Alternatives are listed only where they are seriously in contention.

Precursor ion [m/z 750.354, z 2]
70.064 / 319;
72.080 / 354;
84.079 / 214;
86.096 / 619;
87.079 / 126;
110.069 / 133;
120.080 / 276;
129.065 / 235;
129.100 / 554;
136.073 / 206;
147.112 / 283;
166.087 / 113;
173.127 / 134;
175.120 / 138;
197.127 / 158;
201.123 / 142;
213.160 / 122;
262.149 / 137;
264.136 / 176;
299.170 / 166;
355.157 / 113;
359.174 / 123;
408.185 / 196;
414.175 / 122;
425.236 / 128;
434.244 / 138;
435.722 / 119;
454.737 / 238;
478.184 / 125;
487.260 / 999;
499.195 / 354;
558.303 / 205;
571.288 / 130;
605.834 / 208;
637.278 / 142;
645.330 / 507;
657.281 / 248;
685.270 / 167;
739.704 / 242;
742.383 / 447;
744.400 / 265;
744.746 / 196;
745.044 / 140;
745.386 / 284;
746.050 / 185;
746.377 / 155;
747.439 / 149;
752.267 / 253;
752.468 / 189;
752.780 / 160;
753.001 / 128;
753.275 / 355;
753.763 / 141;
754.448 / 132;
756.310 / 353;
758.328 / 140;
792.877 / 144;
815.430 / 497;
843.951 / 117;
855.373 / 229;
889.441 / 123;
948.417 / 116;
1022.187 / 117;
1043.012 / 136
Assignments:
175.120  y1 +R
487.260  y5
558.303  y6 +A
645.330  y7 +S
744.400  y8 +V
815.430  y9 +A
499.195  b5
685.270  b6 +W
756.310  b7 +A
855.373  b8 +V
264.136  b3-H2O
197.127  a2
657.281  a6
70.064  P immonium
72.080  V immonium
86.096  L/I immonium
Peptide candidates:
1) [-17.0265]-QLGC[+57.0215]GWAVSAPGSAR (99%)
Modifications: cyclisation to pyroglutamate on the N-terminus and carbamidomethylation on C4 | Molecular formula: C64H98N20O20S | Explained intensity: 39% | Observed mass: 1498.693 Da

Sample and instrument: Source organism: Sus scrofa domesticus. Sample conditions: strain: Large White x Landrace crossbred sows; time: day 6 after onset of estrus or insemination; method: Agilent 6550 Q-TOF, reversed-phase C18, positive ESI, auto MS/MS. The protein sample was treated with trypsin for digestion. Ions fragmented via CID.